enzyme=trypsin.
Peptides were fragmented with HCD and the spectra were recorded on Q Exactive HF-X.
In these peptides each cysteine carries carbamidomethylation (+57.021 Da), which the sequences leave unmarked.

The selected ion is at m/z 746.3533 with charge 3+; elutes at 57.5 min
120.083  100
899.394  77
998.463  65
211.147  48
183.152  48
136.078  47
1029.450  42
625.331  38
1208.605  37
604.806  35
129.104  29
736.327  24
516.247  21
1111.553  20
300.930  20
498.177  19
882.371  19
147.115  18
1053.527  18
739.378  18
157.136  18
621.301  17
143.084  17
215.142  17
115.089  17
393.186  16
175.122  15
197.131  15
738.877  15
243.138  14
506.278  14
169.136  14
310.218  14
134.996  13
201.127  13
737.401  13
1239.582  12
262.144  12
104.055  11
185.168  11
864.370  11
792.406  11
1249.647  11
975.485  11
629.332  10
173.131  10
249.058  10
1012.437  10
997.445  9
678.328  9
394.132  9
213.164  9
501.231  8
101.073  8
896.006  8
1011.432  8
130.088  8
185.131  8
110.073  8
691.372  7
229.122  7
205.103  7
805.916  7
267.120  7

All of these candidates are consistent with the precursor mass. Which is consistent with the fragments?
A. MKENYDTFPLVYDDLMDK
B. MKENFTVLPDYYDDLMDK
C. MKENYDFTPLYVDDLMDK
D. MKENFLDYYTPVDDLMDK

Choice A, MKENYDTFPLVYDDLMDK.

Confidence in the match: firm, 99%
Fragment assignments:
y1 +K	147.12
y2 +D	262.14
y3 +M	393.19
y5 +DL	621.30
y6 +D	736.33
y7 +Y	899.39
y8 +V	998.46
y9 +L	1111.55
y10 +P	1208.61
y10++	604.81
b7	882.37
b8 +F	1029.45
b10 +PL	1239.58
y1-H2O	129.10
y1-NH3	130.09
b7-H2O	864.37
b8-H2O	1011.43
int PL-CO	183.15
int LV-CO	185.17
int DL-CO	201.13
int PL	211.15
int LV	213.16
int DL	229.12
int PLV	310.22
int YDD	394.13
immonium M	104.06
immonium F	120.08
immonium Y	136.08
b8-H2O iso1	1012.44